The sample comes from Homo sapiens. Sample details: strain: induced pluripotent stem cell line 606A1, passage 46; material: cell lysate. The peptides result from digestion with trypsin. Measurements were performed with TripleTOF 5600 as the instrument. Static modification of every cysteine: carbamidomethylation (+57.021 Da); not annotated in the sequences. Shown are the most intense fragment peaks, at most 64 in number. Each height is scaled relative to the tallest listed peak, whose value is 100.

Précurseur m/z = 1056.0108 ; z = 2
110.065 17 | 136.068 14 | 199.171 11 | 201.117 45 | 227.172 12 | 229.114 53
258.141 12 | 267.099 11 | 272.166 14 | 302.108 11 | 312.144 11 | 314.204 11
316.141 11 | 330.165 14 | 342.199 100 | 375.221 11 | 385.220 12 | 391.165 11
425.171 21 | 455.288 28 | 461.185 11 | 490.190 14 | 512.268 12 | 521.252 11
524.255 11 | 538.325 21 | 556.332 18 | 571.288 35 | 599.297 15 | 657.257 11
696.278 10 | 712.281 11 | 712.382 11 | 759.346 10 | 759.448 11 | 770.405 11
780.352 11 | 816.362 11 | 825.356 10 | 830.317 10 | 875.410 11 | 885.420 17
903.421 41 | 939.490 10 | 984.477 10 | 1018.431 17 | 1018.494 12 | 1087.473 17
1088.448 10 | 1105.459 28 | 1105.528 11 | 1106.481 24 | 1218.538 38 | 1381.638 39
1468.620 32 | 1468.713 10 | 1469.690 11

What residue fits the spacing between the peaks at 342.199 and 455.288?
The peaks are 113.089 apart, matching leucine or isoleucine (L/I) with residue mass 113.084.

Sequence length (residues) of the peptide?
A total of 20 residues.

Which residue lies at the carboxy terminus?
Lysine, written K.

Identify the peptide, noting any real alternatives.
DLLLTSSYLSDSGSTGEHTK
Posterior probability: 0.99
Close rivals: none

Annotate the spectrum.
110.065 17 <?> | 136.068 14 <?> | 199.171 11 <?> | 201.117 45 <?> | 227.172 12 <?> | 229.114 53 <?>
258.141 12 <?> | 267.099 11 <?> | 272.166 14 <?> | 302.108 11 <?> | 312.144 11 <?> | 314.204 11 <a(3)>
316.141 11 <?> | 330.165 14 <?> | 342.199 100 <b(3)> | 375.221 11 <?> | 385.220 12 <y(3)> | 391.165 11 <?>
425.171 21 <?> | 455.288 28 <b(4)> | 461.185 11 <?> | 490.190 14 <?> | 512.268 12 <?> | 521.252 11 <?>
524.255 11 <?> | 538.325 21 <b(5)-H2O> | 556.332 18 <b(5)> | 571.288 35 <y(5)> | 599.297 15 <?> | 657.257 11 <?>
696.278 10 <?> | 712.281 11 <?> | 712.382 11 <b(7)-H2O> | 759.346 10 <?> | 759.448 11 <?> | 770.405 11 <?>
780.352 11 <?> | 816.362 11 <?> | 825.356 10 <?> | 830.317 10 <?> | 875.410 11 <?> | 885.420 17 <y(17)^2+>
903.421 41 <y(9)> | 939.490 10 <?> | 984.477 10 <?> | 1018.431 17 <y(10)> | 1018.494 12 <?> | 1087.473 17 <y(11)-H2O>
1088.448 10 <y(11)-NH3> | 1105.459 28 <y(11)> | 1105.528 11 <?> | 1106.481 24 <?> | 1218.538 38 <y(12)> | 1381.638 39 <y(13)>
1468.620 32 <?> | 1468.713 10 <?> | 1469.690 11 <?>

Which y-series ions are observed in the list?
y3, y5, y9, y10, y11, y12, y13 and y17.

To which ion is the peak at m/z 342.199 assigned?
At m/z 342.199 the ion is b(3), which denotes the first 3 residues (DLL), charge 1+.